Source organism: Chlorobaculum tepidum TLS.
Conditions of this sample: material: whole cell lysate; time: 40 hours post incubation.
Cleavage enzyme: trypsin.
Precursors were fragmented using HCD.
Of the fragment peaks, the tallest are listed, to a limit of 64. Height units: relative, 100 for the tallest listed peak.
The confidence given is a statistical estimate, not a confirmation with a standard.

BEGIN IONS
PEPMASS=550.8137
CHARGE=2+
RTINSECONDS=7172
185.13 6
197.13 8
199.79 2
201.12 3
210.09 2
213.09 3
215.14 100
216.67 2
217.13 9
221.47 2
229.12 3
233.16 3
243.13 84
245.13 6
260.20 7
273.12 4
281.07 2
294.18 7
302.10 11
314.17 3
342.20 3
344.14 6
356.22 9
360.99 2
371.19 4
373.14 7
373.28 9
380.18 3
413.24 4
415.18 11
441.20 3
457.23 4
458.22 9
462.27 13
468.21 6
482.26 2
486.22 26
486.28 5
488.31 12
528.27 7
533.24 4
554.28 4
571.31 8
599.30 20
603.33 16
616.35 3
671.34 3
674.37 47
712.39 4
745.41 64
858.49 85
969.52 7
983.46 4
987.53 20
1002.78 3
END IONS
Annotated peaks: y2+ +IK at 260.20; y3+ +L at 373.28; y4+ +D at 488.31; y5+ +D at 603.33; y6+ +A at 674.37; y7+ +A at 745.41; y8+ +L at 858.49; y9+ +E at 987.53; b2+ +LE at 243.13; b3+ +L at 356.22; y9-H2O+ at 969.52; a2+ at 215.14; LA internal at 185.13; DL-CO internal at 201.12; DL internal at 229.12; ADD internal at 302.10; ELA internal at 314.17; DLI internal at 342.20; DDL internal at 344.14; LAAD internal at 371.19; AADD internal at 373.14; ADDL internal at 415.18; DDLI internal at 457.23
Peptide matches:
* LELAADDLIK: near certain, 99%
Modified residues: none
Calculated mass: 1099.6125 Da
Precursor error: +0.3 ppm
Intensity explained: 74%
Cleavages seen: 8 of 9
Species: Chlorobaculum tepidum
Neutral mass: 1099.613 Da